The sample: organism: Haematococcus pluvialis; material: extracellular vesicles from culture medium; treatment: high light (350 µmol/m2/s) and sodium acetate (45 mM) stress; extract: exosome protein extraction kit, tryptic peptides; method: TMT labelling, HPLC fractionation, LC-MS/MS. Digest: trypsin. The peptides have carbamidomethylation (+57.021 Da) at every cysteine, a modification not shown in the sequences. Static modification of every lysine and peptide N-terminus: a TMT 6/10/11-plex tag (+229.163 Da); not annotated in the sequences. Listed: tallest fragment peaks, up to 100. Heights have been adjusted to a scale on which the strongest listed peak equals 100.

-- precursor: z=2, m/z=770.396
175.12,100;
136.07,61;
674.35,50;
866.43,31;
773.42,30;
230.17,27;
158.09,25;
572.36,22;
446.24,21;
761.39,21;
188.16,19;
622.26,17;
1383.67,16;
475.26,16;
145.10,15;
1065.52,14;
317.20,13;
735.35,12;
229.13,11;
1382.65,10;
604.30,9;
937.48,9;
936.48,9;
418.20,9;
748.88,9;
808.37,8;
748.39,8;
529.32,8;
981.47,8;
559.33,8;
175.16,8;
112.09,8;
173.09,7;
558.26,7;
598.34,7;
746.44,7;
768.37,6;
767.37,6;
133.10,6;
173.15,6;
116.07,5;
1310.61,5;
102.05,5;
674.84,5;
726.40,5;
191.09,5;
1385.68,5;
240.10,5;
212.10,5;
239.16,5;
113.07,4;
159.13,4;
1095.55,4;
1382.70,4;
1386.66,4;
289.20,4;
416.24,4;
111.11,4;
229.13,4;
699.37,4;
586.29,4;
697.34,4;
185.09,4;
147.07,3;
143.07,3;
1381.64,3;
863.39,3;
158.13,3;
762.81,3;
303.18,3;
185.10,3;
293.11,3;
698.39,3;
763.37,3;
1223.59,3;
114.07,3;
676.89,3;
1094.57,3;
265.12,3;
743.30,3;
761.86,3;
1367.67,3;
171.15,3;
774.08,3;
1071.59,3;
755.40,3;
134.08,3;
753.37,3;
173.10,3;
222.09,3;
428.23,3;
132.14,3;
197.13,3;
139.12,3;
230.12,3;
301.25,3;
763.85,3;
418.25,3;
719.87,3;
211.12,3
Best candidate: SELDVYEQTAR [firm]
Modifications: only the fixed ones
Matched intensity: 55%
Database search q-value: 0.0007
Order not shown by the fragments: Q8-A10
Peak identities:
175.12  y1
475.26  y4
604.30  y5
767.37  y6
866.43  y7
981.47  y8
1223.59  y10
317.20  b1
446.24  b2
559.33  b3
674.35  b4
773.42  b5
936.48  b6
1065.52  b7
158.09  y1-NH3
229.13  y2-NH3
586.29  y5-H2O
428.23  b2-H2O
289.20  a1
418.25  a2
761.39  parent-H2O++
293.11  internal YE
112.09  imm R-NH3
136.07  imm Y
230.17  tag ion
937.48  b6 isotope